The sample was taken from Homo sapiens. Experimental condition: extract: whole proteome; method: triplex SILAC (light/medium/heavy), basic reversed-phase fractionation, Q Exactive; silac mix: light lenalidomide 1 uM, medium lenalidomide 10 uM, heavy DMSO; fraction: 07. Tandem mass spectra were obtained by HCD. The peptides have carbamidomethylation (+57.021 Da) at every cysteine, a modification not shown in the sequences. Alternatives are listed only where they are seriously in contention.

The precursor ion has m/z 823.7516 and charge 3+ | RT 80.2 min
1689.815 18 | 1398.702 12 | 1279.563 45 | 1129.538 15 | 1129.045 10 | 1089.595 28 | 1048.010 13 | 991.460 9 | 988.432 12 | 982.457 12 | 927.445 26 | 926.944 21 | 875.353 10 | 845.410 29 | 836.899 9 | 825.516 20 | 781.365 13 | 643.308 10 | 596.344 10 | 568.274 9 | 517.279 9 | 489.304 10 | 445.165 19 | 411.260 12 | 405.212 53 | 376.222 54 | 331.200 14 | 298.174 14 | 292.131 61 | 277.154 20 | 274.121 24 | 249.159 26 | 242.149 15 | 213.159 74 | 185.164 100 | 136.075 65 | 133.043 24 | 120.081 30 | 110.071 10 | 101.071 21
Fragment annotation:
| m/z | ion |
|---|---|
| 101.071 | imm(Q) |
| 110.071 | imm(H) |
| 133.043 | imm(C(cam)) |
| 136.075 | imm(Y) |
| 185.164 | a2 |
| 213.159 | b2 |
| 242.149 | internal LQ |
| 249.159 | internal YL-28 |
| 274.121 | y2-18 |
| 277.154 | internal YL |
| 292.131 | y2 |
| 298.174 | internal PSL |
| 376.222 | b3 |
| 405.212 | y3 |
| 411.260 | internal PSLI |
| 489.304 | b4 |
| 568.274 | internal YLQY |
| 836.899 | y14-17^2+ |
| 845.410 | y14^2+ |
| 926.944 | y15^2+ |
| 927.445 | y15^2+ isotope |
| 982.457 | y16-17^2+ |
| 1129.045 | y18^2+ |
| 1129.538 | y18^2+ isotope |
| 1279.563 | y10 |
| 1689.815 | y14 |
Suggested sequence: IVYLQYPSLIPHHQCSQLCL
Probability: 90%
Lower-ranked matches: none
Chemical formula: C112H173N29O30S2; Precursor error: -0.6 ppm; Share of listed intensity explained: 79%; Bonds covered: 8 of 19; Measured neutral mass: 2468.233 Da